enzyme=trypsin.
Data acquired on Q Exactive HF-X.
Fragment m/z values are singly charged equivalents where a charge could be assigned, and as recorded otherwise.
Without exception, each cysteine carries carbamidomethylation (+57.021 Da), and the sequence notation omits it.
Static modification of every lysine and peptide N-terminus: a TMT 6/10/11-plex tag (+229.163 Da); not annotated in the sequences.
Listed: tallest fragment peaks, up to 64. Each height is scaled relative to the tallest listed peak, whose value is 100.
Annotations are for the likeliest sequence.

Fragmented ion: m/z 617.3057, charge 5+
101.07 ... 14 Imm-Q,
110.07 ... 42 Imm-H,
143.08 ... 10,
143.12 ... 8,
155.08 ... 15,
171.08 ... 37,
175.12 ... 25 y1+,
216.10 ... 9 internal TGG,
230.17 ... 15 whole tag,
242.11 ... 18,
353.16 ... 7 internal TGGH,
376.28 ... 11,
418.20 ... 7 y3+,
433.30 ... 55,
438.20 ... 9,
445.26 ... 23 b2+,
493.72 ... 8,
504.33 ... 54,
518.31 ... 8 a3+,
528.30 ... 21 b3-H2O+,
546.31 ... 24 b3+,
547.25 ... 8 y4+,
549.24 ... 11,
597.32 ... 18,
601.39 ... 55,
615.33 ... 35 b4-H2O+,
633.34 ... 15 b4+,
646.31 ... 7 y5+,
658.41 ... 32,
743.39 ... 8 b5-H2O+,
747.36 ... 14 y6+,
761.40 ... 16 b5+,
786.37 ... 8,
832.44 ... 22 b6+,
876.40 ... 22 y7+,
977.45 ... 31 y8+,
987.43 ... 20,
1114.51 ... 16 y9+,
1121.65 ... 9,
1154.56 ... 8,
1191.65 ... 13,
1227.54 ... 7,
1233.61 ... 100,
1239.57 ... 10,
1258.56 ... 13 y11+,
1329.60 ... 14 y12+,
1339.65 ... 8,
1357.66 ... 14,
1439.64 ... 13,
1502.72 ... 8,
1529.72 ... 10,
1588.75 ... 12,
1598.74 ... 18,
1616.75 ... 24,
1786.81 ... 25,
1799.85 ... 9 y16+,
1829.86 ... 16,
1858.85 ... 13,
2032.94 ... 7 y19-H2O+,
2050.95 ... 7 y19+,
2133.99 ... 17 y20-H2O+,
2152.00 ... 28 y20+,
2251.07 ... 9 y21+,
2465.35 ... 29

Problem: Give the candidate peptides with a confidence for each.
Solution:
  SQTSQAVTGGHTQIQAGSHTETVEQDR (high, 99%)

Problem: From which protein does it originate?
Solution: Cornulin (CRNN, Q9UBG3), residues 336 to 362.

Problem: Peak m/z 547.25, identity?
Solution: m/z: 547.25 | Ion: y4+ | Description: the last 4 residues (EQDR), charge 1+

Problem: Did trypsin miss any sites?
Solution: No site was missed.

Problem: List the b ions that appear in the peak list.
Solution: b2, b3, b4, b5 and b6.